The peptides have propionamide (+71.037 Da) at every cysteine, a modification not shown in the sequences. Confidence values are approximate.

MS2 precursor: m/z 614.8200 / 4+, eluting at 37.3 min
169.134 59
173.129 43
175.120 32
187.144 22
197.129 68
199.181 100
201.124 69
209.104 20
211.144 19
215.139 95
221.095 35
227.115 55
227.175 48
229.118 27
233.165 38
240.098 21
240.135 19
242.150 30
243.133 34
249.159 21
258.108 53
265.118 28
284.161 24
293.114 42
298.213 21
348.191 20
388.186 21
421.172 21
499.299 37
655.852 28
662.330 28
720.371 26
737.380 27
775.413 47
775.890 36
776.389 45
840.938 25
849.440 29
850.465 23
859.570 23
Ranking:
1. EIYEQLLQEGIDHLLAQHVAH	0.90
Modifications: none; Monoisotopic mass: 2455.2496 Da; Bonds covered: 7 of 20; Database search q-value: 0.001; Protein's organism: Homo sapiens; Measured neutral mass: 2455.251 Da; Specificity: one end was not made by the enzyme
Marked peaks:
y2-H2O 209.104
a2 215.139
y2 227.115
b2 243.133
int LLA 298.213
b3-H2O 388.186
int YEQ 421.172
y12^2 655.852
y6 662.330
y13^2 720.371
y7 775.413
b13-H2O^2 775.890
b6 776.389
y15^2 840.938

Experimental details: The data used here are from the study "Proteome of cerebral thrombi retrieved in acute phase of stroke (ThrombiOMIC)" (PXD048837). The sample material stems from Homo sapiens. Conditions of this sample: material: cerebral thrombus; clinical group: acute ischemic stroke with large vessel occlusion; treatment: mechanical thrombectomy; extract: gel portion 130-40 kDa, in-gel tryptic digest. Enzyme used for proteolysis: trypsin. Instrument used: Q Exactive. Fragmentation used: HCD.